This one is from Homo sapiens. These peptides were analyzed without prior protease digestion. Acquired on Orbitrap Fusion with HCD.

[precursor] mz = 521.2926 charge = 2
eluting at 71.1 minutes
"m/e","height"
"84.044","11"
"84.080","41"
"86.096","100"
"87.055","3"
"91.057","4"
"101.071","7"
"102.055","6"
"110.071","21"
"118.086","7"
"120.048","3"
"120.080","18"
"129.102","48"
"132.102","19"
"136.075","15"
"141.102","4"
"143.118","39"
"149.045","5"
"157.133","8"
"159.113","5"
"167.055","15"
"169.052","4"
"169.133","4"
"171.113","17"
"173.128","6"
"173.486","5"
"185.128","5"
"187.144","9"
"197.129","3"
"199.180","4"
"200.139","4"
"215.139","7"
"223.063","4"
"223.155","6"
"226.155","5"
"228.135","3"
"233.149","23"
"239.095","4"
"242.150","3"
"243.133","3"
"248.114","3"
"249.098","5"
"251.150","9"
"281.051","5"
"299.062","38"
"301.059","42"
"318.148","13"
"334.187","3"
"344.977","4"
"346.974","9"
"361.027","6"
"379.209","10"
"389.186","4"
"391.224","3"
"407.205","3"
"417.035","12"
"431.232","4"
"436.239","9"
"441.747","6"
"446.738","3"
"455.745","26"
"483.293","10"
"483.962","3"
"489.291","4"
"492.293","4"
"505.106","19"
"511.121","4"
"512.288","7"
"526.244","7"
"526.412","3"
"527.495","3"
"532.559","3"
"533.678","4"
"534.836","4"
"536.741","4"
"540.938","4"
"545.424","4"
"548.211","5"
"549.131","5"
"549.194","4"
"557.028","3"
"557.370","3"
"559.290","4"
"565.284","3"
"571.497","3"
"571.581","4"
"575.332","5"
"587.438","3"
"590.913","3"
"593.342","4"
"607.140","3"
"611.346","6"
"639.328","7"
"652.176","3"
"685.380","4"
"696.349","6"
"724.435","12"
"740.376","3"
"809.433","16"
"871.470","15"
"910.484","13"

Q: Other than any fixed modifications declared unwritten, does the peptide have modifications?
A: Yes, it has oxidation on M3.

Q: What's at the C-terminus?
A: L/I (leucine or isoleucine).

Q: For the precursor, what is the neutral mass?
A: Applying (m/z − 1.00728) × 2 yields 1040.571 Da.

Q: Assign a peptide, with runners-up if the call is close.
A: GLM[Oxidation]LQHITL
Confidence: 0.99

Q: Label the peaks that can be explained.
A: 84.044 [imm(Q-NH3)]; 86.096 [imm(L/I)]; 101.071 [imm(Q)]; 110.071 [imm(H)]; 132.102 [y1+]; 143.118 [a2+]; 171.113 [b2+]; 215.139 [y2-H2O+]; 223.155 [int. HI-CO]; 233.149 [y2+]; 242.150 [y4++]; 251.150 [int. HI]; 318.148 [b3+]; 379.209 [int. LQH]; 389.186 [int. M[Oxidation]LQ]; 431.232 [b4+]; 436.239 [y7++]; 446.738 [b8-H2O++]; 455.745 [b8++]; 483.293 [y4+]; 489.291 [precursor-CH4SO++]; 492.293 [int. LQHI]; 512.288 [precursor-H2O++]; 526.244 [int. M[Oxidation]LQH]; 559.290 [b5+]; 593.342 [y5-H2O+]; 611.346 [y5+]; 696.349 [b6+]; 724.435 [y6+]; 809.433 [b7+]; 871.470 [y7+]; 910.484 [b8+]

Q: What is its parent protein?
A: Dihydroxyacetone phosphate acyltransferase (GNPAT, O15228), residues 467 to 475.

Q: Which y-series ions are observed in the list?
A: y1, y2, y4, y5, y6 and y7.

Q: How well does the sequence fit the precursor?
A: The calculated value is m/z 521.2917, and the resulting error is +1.7 ppm.